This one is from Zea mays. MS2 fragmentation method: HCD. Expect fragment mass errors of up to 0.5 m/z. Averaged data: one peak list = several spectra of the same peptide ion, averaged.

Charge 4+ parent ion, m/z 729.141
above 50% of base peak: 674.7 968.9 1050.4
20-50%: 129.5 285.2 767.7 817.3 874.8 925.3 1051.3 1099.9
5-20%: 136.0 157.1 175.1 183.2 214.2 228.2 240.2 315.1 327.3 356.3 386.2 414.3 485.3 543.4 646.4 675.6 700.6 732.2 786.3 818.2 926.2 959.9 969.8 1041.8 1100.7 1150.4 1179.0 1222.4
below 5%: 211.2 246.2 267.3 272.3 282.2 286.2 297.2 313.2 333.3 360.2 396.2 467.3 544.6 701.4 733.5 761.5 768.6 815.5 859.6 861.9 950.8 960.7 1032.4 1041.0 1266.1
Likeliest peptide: GVGVASSGTVYSTDVADHAVGLLVDVLRR
ID confidence: 0.99
Other candidates: none close
Mods: none
Calculated monoisotopic mass: 2912.5356 Da
Order not shown by the fragments: G1-G3, V4-S6, H18-D25, V26-R28
Annotation: y1 175.1; y4 543.4; y4++ 272.3; y12++ 674.7; y13++ 732.2; y14++ 767.7; y15++ 817.3; y16++ 874.8; y17++ 925.3; y18++ 968.9; y18+++ 646.4; y19++ 1050.4; y19+++ 700.6; y20++ 1099.9; y21++ 1150.4; y22++ 1179.0; y23++ 1222.4; b3 214.2; b10 815.5; a4 285.2; a5 356.3; b2 or y1-H2O 157.1; y18-H2O++ or y18-NH3++ 959.9; Y immonium 136.0; y4 isotope 544.6